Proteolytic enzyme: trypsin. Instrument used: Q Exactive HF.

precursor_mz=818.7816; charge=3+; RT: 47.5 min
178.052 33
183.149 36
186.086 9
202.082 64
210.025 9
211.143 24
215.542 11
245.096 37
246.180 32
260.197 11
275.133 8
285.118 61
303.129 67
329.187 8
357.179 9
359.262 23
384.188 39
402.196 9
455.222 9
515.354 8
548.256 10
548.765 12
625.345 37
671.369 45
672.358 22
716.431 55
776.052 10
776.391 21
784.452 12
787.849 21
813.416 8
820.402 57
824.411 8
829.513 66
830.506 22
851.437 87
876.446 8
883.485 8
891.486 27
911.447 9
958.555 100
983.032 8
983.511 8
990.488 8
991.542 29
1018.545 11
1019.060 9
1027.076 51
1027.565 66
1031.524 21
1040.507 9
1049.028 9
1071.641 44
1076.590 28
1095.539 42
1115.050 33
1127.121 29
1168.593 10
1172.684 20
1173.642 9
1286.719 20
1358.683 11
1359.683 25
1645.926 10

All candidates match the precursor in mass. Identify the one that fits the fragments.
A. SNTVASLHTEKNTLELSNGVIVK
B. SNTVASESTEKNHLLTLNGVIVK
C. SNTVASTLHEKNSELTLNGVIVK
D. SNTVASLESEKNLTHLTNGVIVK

SNTVASLHTEKNTLELSNGVIVK, labeled A. The counts of b and y ions that match are 21 for A, 10 for B, 15 for C and 11 for D.

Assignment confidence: 0.99
Fragment assignments:
202.082,b2
246.180,y2
275.133,a3
285.118,b3-H2O
303.129,b3
359.262,y3
384.188,b4-H2O
402.196,b4
455.222,b5-H2O
515.354,y5
716.431,y7
813.416,b15^2
829.513,y8
891.486,y16^2
911.447,b9
958.555,y9
983.032,y18-NH3^2
990.488,b19-NH3^2
991.542,y18^2
1018.545,y19-NH3^2
1027.076,y19^2
1040.507,b10
1071.641,y10
1076.590,y20^2
1127.121,y21^2
1168.593,b11
1172.684,y11
1286.719,y12